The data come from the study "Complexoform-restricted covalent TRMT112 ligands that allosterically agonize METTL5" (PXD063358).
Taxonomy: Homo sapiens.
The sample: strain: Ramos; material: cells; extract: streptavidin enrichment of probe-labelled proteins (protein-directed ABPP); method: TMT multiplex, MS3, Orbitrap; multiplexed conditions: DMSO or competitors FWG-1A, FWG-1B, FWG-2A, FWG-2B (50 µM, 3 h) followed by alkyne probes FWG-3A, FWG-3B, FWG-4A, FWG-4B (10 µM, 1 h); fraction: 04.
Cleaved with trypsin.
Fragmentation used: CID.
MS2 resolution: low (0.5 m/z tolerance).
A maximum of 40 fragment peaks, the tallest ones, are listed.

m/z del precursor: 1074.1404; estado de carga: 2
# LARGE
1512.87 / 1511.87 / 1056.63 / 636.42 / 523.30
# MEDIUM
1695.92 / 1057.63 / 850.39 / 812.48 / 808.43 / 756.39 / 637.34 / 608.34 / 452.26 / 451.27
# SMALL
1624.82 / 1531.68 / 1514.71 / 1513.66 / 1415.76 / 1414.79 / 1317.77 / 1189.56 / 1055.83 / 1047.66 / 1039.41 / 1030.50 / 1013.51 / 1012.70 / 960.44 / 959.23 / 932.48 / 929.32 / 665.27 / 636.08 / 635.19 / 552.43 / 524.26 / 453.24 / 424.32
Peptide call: [TMTpro]-FAIPPSFASIFLTK[TMTpro]
Confidence in the match: confident
Matched intensity: 74%
Bond coverage: 7 of 13
Fragment ions:
| m/z | ion |
|---|---|
| 451.27 | y1 |
| 552.43 | y2 |
| 1012.70 | y6 |
| 1414.79 | y10 |
| 1511.87 | y11 |
| 756.39 | y11²⁺ |
| 1624.82 | y12 |
| 1695.92 | y13 |
| 452.26 | b1 |
| 523.30 | b2 |
| 636.42 | b3 |
| 424.32 | a1 |
| 608.34 | a3 |
| 453.24 | b1+i |
| 524.26 | b2+i |
| 637.34 | b3+i |
| 1415.76 | y10+i |
| 1512.87 | y11+i |